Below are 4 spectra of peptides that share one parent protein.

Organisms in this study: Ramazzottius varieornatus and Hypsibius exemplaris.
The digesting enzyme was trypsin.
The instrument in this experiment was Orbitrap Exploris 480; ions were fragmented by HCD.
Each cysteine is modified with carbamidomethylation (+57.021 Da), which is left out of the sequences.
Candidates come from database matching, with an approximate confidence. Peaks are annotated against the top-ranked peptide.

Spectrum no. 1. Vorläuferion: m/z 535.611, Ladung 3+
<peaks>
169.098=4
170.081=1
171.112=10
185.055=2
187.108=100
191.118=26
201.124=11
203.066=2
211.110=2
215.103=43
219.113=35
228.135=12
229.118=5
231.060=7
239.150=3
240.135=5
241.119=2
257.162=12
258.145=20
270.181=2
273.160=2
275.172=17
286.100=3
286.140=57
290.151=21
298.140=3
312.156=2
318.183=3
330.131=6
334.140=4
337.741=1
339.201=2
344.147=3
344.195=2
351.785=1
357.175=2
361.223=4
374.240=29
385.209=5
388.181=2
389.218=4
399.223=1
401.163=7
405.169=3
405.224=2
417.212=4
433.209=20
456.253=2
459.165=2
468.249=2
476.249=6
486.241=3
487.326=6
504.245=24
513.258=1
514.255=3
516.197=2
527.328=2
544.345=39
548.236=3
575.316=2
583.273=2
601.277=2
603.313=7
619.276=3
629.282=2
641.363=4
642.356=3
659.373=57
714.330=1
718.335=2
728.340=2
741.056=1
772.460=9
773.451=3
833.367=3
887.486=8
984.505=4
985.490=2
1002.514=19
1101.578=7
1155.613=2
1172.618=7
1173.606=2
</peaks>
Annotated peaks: internal VA (171.112), a2 (187.108), internal AF-CO (191.118), internal DL-CO (201.124), internal DD-CO (203.066), b2 (215.103), internal AF (219.113), internal VQ (228.135), internal DL (229.118), internal DD (231.060), y2-H2O (257.162), a3 (258.145), internal GIV (270.181), y2 (275.172), b3 (286.140), internal AFA (290.151), internal VAF (318.183), internal VDD (330.131), internal DDL (344.147), y3 (374.240), internal DGIV (385.209), internal VAFA (389.218), internal LDGI (399.223), b4 (433.209), a5 (476.249), b5-H2O (486.241), y4 (487.326), b5 (504.245), y5 (544.345), a6 (575.316), b6 (603.313), y6-H2O (641.363), y6 (659.373), b7 (718.335), y7 (772.460), b8 (833.367), y8 (887.486), y9-H2O (984.505), y9-NH3 (985.490), y9 (1002.514), y10 (1101.578), y11 (1172.618)
Rank 1: DVAFAVDDLDGIVQK (confident)

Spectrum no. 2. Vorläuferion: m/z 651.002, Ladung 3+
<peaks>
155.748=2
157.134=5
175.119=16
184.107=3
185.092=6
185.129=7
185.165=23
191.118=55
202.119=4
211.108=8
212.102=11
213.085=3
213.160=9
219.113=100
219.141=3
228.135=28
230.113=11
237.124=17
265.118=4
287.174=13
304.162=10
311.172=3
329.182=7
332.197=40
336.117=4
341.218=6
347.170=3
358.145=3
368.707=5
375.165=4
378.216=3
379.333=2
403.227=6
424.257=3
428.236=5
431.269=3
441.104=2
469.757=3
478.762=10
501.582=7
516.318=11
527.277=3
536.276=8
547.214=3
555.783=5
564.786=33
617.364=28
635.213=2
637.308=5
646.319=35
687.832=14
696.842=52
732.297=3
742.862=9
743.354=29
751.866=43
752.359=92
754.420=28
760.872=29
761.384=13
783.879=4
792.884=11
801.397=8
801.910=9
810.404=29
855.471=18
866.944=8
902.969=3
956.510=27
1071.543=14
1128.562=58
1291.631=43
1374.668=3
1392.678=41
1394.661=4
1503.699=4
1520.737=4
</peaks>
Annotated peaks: internal AI-CO (157.134), y1 (175.119), internal AI (185.129), internal IV-CO (185.165), a2 (191.118), y3++ (202.119), internal QT-H2O (212.102), internal IV (213.160), b2 (219.113), internal VQ (228.135), internal QT (230.113), internal TY-CO (237.124), internal TY (265.118), y2 (304.162), internal VQT-H2O (311.172), internal VQT (329.182), b3 (332.197), internal YGD (336.117), internal IVQ (341.218), y6-H2O++ (368.707), y3 (403.227), y7++ (428.236), b4 (431.269), y8-H2O++ (469.757), y8++ (478.762), y4 (516.318), y9++ (536.276), y10-H2O++ (555.783), y10++ (564.786), y5 (617.364), y11-H2O++ (637.308), y11++ (646.319), y12-H2O++ (687.832), y12++ (696.842), y13-H2O++ (751.866), y13-NH3++ (752.359), y6 (754.420), y13++ (760.872), y14-H2O++ (801.397), y14++ (810.404), y7 (855.471), y15++ (866.944), y8 (956.510), y9 (1071.543), y10 (1128.562), y11 (1291.631), y12-H2O (1374.668), y12 (1392.678), y13-NH3 (1503.699), y13 (1520.737)
Rank 1: FAIVQTYGDTTHTLVER (confident)

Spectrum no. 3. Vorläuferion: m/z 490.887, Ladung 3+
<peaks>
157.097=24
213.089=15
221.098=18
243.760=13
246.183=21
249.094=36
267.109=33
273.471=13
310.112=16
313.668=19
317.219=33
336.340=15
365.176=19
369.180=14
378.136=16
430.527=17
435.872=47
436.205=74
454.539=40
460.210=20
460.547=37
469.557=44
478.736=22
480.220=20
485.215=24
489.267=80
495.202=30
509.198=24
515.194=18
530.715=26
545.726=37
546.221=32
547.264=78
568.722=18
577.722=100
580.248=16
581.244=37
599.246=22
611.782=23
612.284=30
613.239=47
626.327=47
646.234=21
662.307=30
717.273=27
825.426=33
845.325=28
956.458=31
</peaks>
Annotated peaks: a2 (221.098), y2 (246.183), b2 (249.094), internal EH (267.109), y6++ (313.668), y3 (317.219), y7-NH3++ (369.180), b3 (378.136), p-CH4SO+++ (469.557), y9++ (478.736), p-NH3+++ (485.215), y5 (489.267), b4 (515.194), y10++ (547.264), b10-H2O++ (568.722), b10++ (577.722), y11++ (611.782), y11++ M+1 (612.284), b11++ (613.239), y6 (626.327), b5 (646.234), y12++ (662.307), b6 (717.273), y8 (825.426), b7 (845.325), y9 (956.458)
Rank 1: M(+15.99)TEHMAQHGDAVK (confident)

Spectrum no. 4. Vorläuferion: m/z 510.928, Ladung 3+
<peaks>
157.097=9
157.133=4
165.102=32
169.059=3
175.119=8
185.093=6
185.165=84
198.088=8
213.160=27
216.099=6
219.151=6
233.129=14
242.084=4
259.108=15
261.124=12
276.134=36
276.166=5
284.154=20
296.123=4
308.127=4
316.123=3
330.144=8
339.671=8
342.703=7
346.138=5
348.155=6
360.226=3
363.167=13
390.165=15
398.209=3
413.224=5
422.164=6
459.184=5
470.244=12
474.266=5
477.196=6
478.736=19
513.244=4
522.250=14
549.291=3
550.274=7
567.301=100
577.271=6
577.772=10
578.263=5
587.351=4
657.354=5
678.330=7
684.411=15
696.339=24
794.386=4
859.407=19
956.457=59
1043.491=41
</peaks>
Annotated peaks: internal SP-CO (157.097), y1 (175.119), internal SP (185.093), a2 (185.165), internal QS-H2O (198.088), b2 (213.160), internal QS (216.099), internal PY-CO (233.129), internal PY (261.124), internal FQ (276.134), y2 (276.166), y5++ (284.154), internal SPY-H2O (330.144), y6-H2O++ (339.671), internal SPY (348.155), b3 (360.226), internal FQS (363.167), internal PYE (390.165), y3 (413.224), y4 (470.244), internal SPYE (477.196), y8++ (478.736), y9-H2O++ (513.244), y9++ (522.250), y5-H2O (549.291), y5-NH3 (550.274), y5 (567.301), y10-H2O++ (577.271), y10-NH3++ (577.772), y6-H2O (678.330), y6 (696.339), y7 (859.407), y8 (956.457), y9 (1043.491)
Rank 1: LVFQSPYEPGHTR (confident)

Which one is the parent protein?
4-hydroxyphenylpyruvate dioxygenase (RvY_09880-1, A0A1D1VAW0, Ramazzottius varieornatus).

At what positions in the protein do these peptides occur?
LVFQSPYEPGHTR (69-81), MTEHMAQHGDAVK (82-94), DVAFAVDDLDGIVQK (95-109), FAIVQTYGDTTHTLVER (133-149).

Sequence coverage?
58 of 382 residues covered (15%).